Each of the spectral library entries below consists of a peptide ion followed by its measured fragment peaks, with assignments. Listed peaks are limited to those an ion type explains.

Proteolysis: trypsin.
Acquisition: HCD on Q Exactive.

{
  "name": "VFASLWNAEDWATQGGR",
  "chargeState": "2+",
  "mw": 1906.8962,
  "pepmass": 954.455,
  "data": {"158.092": [3, "y1-NH3"],"159.091": [19, "immonium W"],"173.129": [3, "int SL-CO"],"175.119": [9, "y1"],"201.122": [4, "int SL"],"219.114": [5, "int FA"],"219.149": [28, "a2"],"232.140": [4, "y2"],"247.144": [53, "b2"],"254.149": [8, "int ASL-H2O"],"258.124": [7, "int WA"],"272.159": [3, "int ASL"],"288.134": [14, "int FAS-H2O"],"289.161": [21, "y3"],"300.167": [3, "b3-H2O"],"306.145": [12, "int FAS"],"318.182": [13, "b3"],"387.202": [24, "b4-H2O"],"400.196": [3, "y4-NH3"],"405.211": [10, "b4"],"417.219": [15, "y4"],"419.226": [4, "int FASL"],"458.239": [5, "int ASLW"],"500.286": [10, "b5-H2O"],"518.265": [26, "y5"],"572.279": [4, "y6-NH3"],"589.305": [32, "y6"],"676.381": [4, "a6"],"686.370": [4, "b6-H2O"],"704.375": [9, "b6"],"758.365": [6, "y7-NH3"],"775.382": [71, "y7"],"801.381": [3, "b7-NH3"],"818.414": [4, "b7"],"890.410": [31, "y8"],"945.943": [8, "prec-NH3^2"],"1001.440": [5, "y9-H2O"],"1019.456": [55, "y9"],"1073.473": [4, "y10-NH3"],"1090.490": [58, "y10"],"1186.524": [4, "y11-H2O"],"1187.501": [14, "y11-NH3"],"1204.534": [100, "y11"],"1503.700": [18, "y13"],"1661.764": [10, "y15"]}
}
Estimated confidence: very high

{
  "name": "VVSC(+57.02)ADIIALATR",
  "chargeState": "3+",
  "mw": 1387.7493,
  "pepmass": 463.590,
  "data": {"133.043": [5, "immonium C(cam)"],"158.093": [7, "y1-NH3"],"171.150": [19, "a2"],"175.120": [21, "y1"],"199.144": [9, "b2"],"259.140": [7, "y2-NH3"],"268.165": [3, "b3-H2O"],"276.167": [9, "y2"],"286.177": [3, "b3"],"319.107": [5, "int SC(+57.02)A"],"330.177": [6, "y3-NH3"],"347.103": [9, "int C(+57.02)AD"],"347.205": [32, "y3"],"428.195": [3, "b4-H2O"],"434.135": [23, "int SC(+57.02)AD"],"460.292": [46, "y4"],"514.300": [3, "y5-NH3"],"531.327": [100, "y5"],"614.263": [5, "b6-H2O"],"632.271": [20, "b6"],"644.410": [23, "y6"],"727.346": [3, "b7-H2O"],"745.354": [6, "b7"],"757.495": [4, "y7"],"872.516": [4, "y8"],"943.554": [5, "y9"]}
}
Estimated confidence: very high